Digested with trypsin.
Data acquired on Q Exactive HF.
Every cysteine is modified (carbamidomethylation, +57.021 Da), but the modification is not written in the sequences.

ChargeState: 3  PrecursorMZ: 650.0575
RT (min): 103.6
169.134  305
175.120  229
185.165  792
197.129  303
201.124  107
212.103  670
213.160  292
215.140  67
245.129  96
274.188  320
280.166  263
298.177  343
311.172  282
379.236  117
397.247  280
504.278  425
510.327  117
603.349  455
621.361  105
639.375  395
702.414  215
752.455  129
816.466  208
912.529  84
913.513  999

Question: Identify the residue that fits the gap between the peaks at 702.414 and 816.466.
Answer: The interval measures 114.052 and matches asparagine (N), residue mass 114.043.

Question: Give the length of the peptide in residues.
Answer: Its length is 18 residues.

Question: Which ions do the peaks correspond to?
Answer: y1 +R at 175.120, y2 +V at 274.188, y4 +TQ[Deamidated] at 504.278, y5 +V at 603.349, y6 +V at 702.414, y7 +N at 816.466, y8 +P at 913.513, b2 +LV at 213.160, b5 +PVT at 510.327, a2 at 185.165, internal-VP-CO at 169.134, internal-VP at 197.129, internal-VT at 201.124, internal-PN at 212.103, internal-PVT-H2O at 280.166, internal-PVT at 298.177, internal-PNV at 311.172, internal-VPVT at 397.247, internal-PVTVIE at 639.375

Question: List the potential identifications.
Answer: LVPVTVIELAPNVVTQ[Deamidated]VR
Posterior probability: 0.98

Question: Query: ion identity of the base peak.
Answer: The annotation at m/z 913.513 is y8, which stands for the last 8 residues (PNVVTQVR), charge 1+.